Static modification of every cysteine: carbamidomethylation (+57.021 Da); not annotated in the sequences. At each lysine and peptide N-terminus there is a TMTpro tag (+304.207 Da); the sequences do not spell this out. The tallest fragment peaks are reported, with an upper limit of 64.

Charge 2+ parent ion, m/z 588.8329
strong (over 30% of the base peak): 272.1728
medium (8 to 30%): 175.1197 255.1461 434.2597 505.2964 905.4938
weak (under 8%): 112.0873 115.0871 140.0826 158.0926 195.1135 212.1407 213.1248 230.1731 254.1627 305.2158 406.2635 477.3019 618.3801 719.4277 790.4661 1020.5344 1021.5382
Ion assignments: {"y1": 175.1197, "y2": 272.1728, "b1": 434.2597, "b2": 505.2964, "b3": 618.3801, "b4": 719.4277, "b5": 790.4661, "b6": 905.4938, "y1-NH3": 158.0926, "y2-H2O": 254.1627, "y2-NH3": 255.1461, "a1": 406.2635, "a2": 477.3019, "imm R-NH3": 112.0873, "tag ion": 305.2158}
Putative peptide: EAITADPR (99%)
Modifications: only the fixed ones | Chemical formula: C44[13C]7H86N12[15N]2O17 | Precursor error: +3.5 ppm | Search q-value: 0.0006 | Neutral mass: 1175.651 Da

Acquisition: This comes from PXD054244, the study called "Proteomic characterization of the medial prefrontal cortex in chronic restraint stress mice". Sampled organism(s): Mus musculus. Recorded for this sample: material: medial prefrontal cortex. Proteins were proteolysed with trypsin. Instrument of acquisition: Orbitrap Fusion Lumos.